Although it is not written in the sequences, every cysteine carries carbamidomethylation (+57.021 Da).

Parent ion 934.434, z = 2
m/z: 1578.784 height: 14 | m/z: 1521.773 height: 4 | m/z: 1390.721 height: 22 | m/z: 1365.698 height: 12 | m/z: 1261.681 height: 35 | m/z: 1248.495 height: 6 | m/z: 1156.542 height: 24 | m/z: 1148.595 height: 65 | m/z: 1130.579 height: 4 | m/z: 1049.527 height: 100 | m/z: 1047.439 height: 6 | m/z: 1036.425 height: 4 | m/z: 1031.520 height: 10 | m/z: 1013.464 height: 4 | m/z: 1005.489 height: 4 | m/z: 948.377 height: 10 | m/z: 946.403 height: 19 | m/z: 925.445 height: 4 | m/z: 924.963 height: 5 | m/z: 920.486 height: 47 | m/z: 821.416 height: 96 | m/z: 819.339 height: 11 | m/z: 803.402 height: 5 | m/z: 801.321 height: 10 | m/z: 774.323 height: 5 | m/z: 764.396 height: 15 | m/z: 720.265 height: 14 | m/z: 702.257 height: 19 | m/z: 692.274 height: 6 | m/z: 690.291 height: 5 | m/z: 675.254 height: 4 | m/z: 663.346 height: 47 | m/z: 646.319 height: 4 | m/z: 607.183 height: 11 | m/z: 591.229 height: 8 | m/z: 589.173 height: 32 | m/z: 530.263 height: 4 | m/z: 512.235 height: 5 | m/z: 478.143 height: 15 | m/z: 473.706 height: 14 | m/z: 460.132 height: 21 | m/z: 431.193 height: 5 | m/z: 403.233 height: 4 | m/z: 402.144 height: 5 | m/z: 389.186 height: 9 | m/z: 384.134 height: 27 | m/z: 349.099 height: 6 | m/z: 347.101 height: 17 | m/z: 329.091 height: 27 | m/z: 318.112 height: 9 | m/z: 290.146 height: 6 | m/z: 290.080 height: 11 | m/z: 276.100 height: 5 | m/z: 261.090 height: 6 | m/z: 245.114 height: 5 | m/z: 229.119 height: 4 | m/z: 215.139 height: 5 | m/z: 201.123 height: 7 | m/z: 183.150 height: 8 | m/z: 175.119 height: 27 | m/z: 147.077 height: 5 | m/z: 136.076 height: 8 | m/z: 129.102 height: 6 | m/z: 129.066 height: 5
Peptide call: ECGMELVEVGTPYLDR
Estimated confidence: 99%
Mods: only the fixed ones; Molecular formula: C79H126N20O28S2; Calculated mass: 1866.8492 Da; Share of listed intensity explained: 79%; Backbone bonds with an ion: 13 of 15; Residues whose order the peaks leave open: E1-C2, P12-Y13
Ions assigned: y1+ (175.119), y2+ (290.146), y3+ (403.233), y5+ (663.346), y6+ (764.396), y7+ (821.416), y8+ (920.486), y9+ (1049.527), y10+ (1148.595), y11+ (1261.681), y12+ (1390.721), y13+ (1521.773), y14+ (1578.784), b2+ (290.080), b3+ (347.101), b4+ (478.143), b5+ (607.183), b6+ (720.265), b7+ (819.339), b8+ (948.377), b9+ (1047.439), y5-NH3+ (646.319), y7-H2O+ (803.402), y9-H2O+ (1031.520), y10-H2O+ (1130.579), b3-H2O+ (329.091), b4-H2O+ (460.132), b5-H2O+ (589.173), b6-H2O+ (702.257), b7-H2O+ (801.321), a6+ (692.274), int VE-CO (201.123), int VE (229.119), int ME (261.090), int GME (318.112), int CGM (349.099), int GMEL (431.193), Imm-Y (136.076)

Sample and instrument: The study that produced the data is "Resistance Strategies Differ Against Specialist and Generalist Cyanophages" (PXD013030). Recorded for this sample: organism: Synechococcus; treatment: cyanophage infection. Peptides were generated by digestion with trypsin. Mass spectrometer Q Exactive, fragmentation HCD.